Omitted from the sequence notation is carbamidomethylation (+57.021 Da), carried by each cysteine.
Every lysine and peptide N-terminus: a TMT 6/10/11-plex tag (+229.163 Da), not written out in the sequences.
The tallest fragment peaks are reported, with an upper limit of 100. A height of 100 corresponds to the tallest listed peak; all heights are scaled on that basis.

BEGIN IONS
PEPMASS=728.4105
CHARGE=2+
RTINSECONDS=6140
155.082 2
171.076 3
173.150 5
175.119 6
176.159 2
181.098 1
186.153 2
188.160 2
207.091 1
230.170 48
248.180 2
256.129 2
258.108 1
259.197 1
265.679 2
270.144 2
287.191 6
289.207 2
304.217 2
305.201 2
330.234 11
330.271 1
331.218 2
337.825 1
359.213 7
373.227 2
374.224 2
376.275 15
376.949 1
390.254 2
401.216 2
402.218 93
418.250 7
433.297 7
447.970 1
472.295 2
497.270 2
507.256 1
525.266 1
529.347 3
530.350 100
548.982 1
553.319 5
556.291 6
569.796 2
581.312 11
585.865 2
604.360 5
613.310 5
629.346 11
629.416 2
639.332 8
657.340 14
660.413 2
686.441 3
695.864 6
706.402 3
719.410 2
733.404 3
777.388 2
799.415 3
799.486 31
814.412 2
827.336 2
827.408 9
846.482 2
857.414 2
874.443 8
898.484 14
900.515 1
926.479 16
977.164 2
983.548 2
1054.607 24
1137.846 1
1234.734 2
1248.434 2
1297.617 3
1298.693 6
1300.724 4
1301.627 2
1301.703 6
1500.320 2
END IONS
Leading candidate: GDPGTP[Oxidation]GVPGK (confidence 90%)
Mods: oxidation on P6; Precursor error: -4.8 ppm; Matched intensity: 71%; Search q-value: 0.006; Protein: Collagen alpha-1(IV) chain (COL4A1, P02462); Organism: Homo sapiens; Order not shown by the fragments: P3-G4
Labelled peaks: 155.082 -> PG internal | 171.076 -> P[Oxidation]G internal | 230.170 -> tag ion | 256.129 -> PGT internal | 259.197 -> a1 | 270.144 -> P[Oxidation]GV internal | 287.191 -> b1 | 374.224 -> a2 | 376.275 -> y1 | 402.218 -> b2 | 433.297 -> y2 | 525.266 -> PGTP[Oxidation]GV internal | 530.350 -> y3 | 556.291 -> b4 | 629.346 -> a5 | 629.416 -> y4 | 639.332 -> b5-H2O | 657.340 -> b5 | 686.441 -> y5 | 719.410 -> parent-H2O++ | 799.415 -> a7 | 799.486 -> y6 | 827.408 -> b7 | 898.484 -> a8 | 926.479 -> b8 | 1054.607 -> y9

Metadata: Sample origin: Homo sapiens. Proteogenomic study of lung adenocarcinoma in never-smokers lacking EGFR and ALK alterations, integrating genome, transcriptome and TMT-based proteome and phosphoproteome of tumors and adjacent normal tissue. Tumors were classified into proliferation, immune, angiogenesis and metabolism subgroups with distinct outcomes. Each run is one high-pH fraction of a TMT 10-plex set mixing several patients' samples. Recorded for this sample: material: lung tissue; clinical group: never-smoker lung adenocarcinoma without EGFR or ALK alteration; extract: tryptic peptides, high-pH reversed-phase fraction, global proteome; fraction: 11. Digestion enzyme: trypsin. Fragmentation was carried out by HCD, with Q Exactive as the instrument.